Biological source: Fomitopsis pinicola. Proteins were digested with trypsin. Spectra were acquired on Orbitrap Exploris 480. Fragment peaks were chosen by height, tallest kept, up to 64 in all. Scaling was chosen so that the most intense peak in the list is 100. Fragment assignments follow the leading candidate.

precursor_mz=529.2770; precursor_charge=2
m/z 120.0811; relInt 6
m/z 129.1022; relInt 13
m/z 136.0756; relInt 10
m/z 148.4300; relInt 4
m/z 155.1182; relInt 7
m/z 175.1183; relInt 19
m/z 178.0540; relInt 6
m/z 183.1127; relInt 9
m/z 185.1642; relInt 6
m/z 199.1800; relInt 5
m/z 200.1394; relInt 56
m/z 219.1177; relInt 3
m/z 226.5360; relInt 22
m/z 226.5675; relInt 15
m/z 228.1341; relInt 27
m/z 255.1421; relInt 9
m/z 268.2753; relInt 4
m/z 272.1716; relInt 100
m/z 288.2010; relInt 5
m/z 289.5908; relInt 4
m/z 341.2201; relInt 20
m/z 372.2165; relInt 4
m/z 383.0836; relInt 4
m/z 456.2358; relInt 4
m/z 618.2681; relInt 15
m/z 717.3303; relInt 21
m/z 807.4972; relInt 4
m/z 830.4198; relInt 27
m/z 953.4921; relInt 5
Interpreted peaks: y1 (175.1183), y2 (272.1716), y5 (618.2681), y6 (717.3303), y7 (830.4198), b2 (228.1341), b3 (341.2201), y2-17 (255.1421), a2 (200.1394)
Possible sequences:
  NLLVAC[Carbamidomethyl]DPR, probability 99%
Mods: carbamidomethylation on C6; Elemental formula: C44H76N14O14S; Theoretical neutral mass: 1056.5386 Da; Matched intensity: 68%; Bond coverage: 5 of 8; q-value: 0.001; Measured neutral mass: 1056.539 Da